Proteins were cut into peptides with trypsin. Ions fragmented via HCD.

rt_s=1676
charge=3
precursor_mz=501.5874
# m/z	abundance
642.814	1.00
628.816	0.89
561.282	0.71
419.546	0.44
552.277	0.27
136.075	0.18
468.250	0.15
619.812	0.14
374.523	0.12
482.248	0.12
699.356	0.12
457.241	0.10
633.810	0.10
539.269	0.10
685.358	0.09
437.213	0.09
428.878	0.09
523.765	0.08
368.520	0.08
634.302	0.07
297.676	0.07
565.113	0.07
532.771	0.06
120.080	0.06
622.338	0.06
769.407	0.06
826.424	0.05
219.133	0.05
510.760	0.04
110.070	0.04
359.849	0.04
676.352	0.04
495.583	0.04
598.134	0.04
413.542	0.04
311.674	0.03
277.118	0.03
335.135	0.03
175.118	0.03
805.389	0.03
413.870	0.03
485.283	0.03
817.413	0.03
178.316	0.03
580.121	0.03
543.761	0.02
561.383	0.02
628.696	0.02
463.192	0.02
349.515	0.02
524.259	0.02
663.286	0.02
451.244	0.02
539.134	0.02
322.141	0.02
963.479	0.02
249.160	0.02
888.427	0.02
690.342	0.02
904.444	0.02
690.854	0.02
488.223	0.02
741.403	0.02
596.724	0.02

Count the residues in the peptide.
It has 13 residues.

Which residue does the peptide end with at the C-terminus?
Residue: serine (S).

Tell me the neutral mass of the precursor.
Taking the proton mass 1.00728 off the m/z and then multiplying by 3 gives 1501.740 Da.

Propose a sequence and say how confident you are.
LRTNHFGHTGYIS [high, 99%]

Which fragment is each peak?
mz,ion
642.814,b(11)^2+
561.282,b(10)^2+
552.277,b(10)-18^2+
136.075,immonium Y
468.250,b(4)-17
482.248,b(8)^2+
699.356,b(12)^2+
633.810,b(11)-18^2+
523.765,b(9)-18^2+
634.302,b(11)-17^2+
532.771,b(9)^2+
120.080,immonium F
622.338,b(5)
769.407,b(6)
826.424,b(7)
219.133,y(2)
110.070,immonium H
495.583,precursor-18^3+
311.674,b(5)^2+
485.283,b(4)
524.259,b(9)-17^2+
322.141,int. TGY
963.479,b(8)
690.342,b(12)-18^2+